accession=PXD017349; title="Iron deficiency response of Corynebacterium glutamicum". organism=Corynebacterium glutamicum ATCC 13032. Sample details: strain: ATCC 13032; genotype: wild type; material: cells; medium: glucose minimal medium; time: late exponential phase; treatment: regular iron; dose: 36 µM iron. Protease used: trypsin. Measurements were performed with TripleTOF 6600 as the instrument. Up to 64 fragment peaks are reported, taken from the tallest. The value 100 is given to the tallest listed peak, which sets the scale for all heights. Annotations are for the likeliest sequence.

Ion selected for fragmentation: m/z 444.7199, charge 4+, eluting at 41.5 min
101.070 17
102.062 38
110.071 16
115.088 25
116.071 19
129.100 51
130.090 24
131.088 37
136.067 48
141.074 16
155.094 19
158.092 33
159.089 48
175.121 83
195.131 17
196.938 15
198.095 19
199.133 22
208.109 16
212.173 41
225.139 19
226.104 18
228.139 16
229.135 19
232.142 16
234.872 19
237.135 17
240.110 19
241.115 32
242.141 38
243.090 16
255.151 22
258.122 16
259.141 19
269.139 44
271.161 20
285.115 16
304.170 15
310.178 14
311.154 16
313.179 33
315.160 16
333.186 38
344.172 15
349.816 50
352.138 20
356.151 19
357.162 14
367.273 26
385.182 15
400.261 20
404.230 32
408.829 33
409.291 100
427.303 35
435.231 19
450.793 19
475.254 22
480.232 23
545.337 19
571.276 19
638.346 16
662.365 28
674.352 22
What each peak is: 175.121 y1, 232.142 y2, 333.186 y3, 404.230 y4, 475.254 y5, 480.232 b8(2+), 158.092 y1-NH3, 229.135 y5-H2O(2+)
Rank 1: LQAMKEEEAAAEAATGR
Match probability: 90%
Modifications: none; Theoretical neutral mass: 1774.8520 Da; Precursor error: -0.8 ppm; Share of listed intensity explained: 16%; Bonds covered: 6 of 16; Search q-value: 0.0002; Protein match: Peptide chain release factor 1 (prfA, Q8NR57); Location: 279-295; Neutral mass: 1774.850 Da; Order not shown by the fragments: L1-E8, A9-E12